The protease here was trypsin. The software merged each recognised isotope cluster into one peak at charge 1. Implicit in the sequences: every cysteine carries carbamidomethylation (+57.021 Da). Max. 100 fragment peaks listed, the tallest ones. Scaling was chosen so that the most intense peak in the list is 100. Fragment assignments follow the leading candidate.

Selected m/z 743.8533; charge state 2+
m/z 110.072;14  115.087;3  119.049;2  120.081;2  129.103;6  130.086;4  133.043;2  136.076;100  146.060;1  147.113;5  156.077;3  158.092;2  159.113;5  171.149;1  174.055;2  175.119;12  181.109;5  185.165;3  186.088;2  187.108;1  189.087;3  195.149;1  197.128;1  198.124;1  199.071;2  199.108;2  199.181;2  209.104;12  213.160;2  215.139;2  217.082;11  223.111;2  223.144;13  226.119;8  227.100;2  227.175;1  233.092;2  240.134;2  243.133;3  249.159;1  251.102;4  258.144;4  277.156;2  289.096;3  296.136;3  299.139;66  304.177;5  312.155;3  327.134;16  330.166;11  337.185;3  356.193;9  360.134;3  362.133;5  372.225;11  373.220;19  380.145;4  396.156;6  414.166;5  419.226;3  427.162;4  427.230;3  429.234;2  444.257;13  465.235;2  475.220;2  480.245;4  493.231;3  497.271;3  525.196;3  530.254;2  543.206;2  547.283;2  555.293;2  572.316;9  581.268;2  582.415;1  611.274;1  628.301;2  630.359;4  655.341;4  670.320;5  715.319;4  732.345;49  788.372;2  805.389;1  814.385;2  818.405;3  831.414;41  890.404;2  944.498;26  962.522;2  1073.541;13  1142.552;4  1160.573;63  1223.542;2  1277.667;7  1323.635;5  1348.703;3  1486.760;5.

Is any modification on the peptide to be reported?
No, nothing to report.

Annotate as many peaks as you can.
C(cam) immonium (133.043); Y immonium (136.076); y1-NH3 (158.092); y1 (175.119); internal LV-CO (185.165); internal SE-CO (189.087); internal SE-H2O (199.071); internal PT (199.108); internal LV (213.160); internal EL-CO (215.139); internal SE (217.082); internal YS-H2O (233.092); internal EL (243.133); internal YS (251.102); internal CQ (289.096); a2 (299.139); internal SEL-H2O (312.155); b2 (327.134); internal SEL (330.166); y3-NH3 (356.193); internal CQA (360.134); internal YSE-H2O (362.133); y3 (373.220); internal YSE (380.145); b3-H2O (396.156); b3 (414.166); y4-NH3 (427.230); internal SELV (429.234); y4 (444.257); internal YSEL (493.231); b4-H2O (525.196); b4 (543.206); y5-NH3 (555.293); y5 (572.316); y6-NH3 (715.319); y6 (732.345); y7-NH3 (814.385); y7 (831.414); y8 (944.498); y9 (1073.541); y10-H2O (1142.552); y10 (1160.573); y11 (1323.635)

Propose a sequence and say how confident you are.
YYSELVCQAPTR
Certainty: 99%
Competing matches: nothing close

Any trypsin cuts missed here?
None were missed.